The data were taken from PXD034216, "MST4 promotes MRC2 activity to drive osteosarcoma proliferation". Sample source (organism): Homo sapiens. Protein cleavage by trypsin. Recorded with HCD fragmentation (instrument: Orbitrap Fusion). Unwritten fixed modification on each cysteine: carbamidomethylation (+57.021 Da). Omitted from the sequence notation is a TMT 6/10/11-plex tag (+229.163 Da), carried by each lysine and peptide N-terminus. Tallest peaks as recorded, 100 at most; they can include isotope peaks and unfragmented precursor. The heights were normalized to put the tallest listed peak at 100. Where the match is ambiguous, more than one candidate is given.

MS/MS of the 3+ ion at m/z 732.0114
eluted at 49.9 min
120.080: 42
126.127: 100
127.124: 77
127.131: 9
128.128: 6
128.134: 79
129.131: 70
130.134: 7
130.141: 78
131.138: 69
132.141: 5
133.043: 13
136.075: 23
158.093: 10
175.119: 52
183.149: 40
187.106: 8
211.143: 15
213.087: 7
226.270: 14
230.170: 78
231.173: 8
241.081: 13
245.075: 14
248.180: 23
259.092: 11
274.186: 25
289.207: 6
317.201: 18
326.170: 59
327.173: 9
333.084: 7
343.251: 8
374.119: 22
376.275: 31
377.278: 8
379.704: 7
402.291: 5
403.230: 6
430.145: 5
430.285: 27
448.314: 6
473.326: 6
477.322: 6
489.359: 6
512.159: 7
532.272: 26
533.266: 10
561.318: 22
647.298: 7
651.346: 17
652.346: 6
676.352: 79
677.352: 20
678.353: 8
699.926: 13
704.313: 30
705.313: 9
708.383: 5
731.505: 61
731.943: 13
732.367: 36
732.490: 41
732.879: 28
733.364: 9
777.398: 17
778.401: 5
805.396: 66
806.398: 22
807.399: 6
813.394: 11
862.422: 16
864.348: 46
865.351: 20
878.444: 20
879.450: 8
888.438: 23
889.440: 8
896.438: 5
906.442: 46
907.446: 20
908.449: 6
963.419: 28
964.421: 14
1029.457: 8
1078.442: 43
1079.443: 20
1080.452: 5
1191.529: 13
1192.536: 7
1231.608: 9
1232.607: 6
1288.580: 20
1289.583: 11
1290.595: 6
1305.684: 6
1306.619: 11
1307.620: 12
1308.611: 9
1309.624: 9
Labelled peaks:
175.119	y1
274.186	y2
403.230	y3
532.272	y4
647.298	y5
704.313	y6
864.348	y7
963.419	y8
1078.442	y9
1191.529	y10
1288.580	y11
317.201	b1
430.285	b2
676.352	b4
805.396	b5
906.442	b6
1231.608	b9
158.093	y1-NH3
888.438	b6-H2O
289.207	a1
402.291	a2
777.398	a5
878.444	a6
183.149	int PL-CO
211.143	int PL
241.081	int EE-H2O
245.075	int DE
259.092	int EE
326.170	int PLD
333.084	int CGD
374.119	int DEE
133.043	Imm-C(cam)
230.170	tag ion
126.127	tag reporter
127.124	tag reporter
127.131	tag reporter
128.128	tag reporter
128.134	tag reporter
129.131	tag reporter
130.134	tag reporter
130.141	tag reporter
131.138	tag reporter
132.141	tag reporter M+1
231.173	tag ion M+1
327.173	int PLD M+1
677.352	b4 M+1
678.353	b4 M+2
705.313	y6 M+1
778.401	a5 M+1
806.398	b5 M+1
807.399	b5 M+2
865.351	y7 M+1
879.450	a6 M+1
889.440	b6-H2O M+1
907.446	b6 M+1
908.449	b6 M+2
964.421	y8 M+1
1079.443	y9 M+1
1080.452	y9 M+2
1192.536	y10 M+1
1232.607	b9 M+1
1289.583	y11 M+1
1290.595	y11 M+2
Possible identities:
1. SLMDETPLDVCGDEEVR (0.99)
Modified residues: only the fixed ones | Monoisotopic mass: 2193.0132 Da | Bond coverage: 15 of 16 | From protein: Protein phosphatase 1 regulatory subunit 16A (PPP1R16A, Q96I34) | Organism: Homo sapiens | Precursor neutral mass: 2193.012 Da | Order taken from the database: M3-D4